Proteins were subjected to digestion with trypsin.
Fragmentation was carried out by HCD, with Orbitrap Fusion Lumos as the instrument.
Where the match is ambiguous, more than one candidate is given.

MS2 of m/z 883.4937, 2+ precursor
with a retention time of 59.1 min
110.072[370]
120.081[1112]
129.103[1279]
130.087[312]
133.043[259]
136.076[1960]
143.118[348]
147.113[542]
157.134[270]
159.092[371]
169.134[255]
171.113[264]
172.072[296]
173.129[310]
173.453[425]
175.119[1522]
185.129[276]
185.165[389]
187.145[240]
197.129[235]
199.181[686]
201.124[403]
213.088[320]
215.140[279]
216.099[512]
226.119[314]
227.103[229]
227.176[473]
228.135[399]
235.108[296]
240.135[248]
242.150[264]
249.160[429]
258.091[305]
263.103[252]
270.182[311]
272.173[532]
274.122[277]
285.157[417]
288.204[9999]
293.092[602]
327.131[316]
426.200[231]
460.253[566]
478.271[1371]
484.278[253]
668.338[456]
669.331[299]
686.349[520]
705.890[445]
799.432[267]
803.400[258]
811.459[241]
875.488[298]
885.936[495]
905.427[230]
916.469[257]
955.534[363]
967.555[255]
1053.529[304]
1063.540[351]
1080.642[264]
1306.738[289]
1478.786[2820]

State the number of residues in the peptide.
Number of residues: 15.

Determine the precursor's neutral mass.
First m/z − 1.00728, then × 2: 1764.973 Da.

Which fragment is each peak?
175.119 y1 +R | 288.204 y2 +I | 460.253 y4 +GD | 686.349 y6 +PE | 799.432 y7 +I | 955.534 y8 +R | 478.271 y8^2 | 705.890 y12^2 | 227.176 b2 +IL | 484.278 b4 +EQ | 811.459 b7 +LVD | 967.555 b8 +R | 1080.642 b9 +I | 1306.738 b11 +PE | 1478.786 b13 +GD | 668.338 y6-H2O | 1053.529 y9-NH3 | 199.181 a2 | 227.103 PE internal | 242.150 QL internal

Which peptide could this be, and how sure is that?
ILEQLVDRIPEGDIR
Estimated confidence: 99%

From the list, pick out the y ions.
y1, y2, y4, y6, y7, y8 and y12.

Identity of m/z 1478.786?
m/z 1478.786 corresponds to b13, i.e. the first 13 residues (ILEQLVDRIPEGD), charge 1+.

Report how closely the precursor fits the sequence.
We calculate m/z 883.4940, so the error is -0.3 ppm.

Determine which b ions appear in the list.
b2, b4, b7, b8, b9, b11 and b13.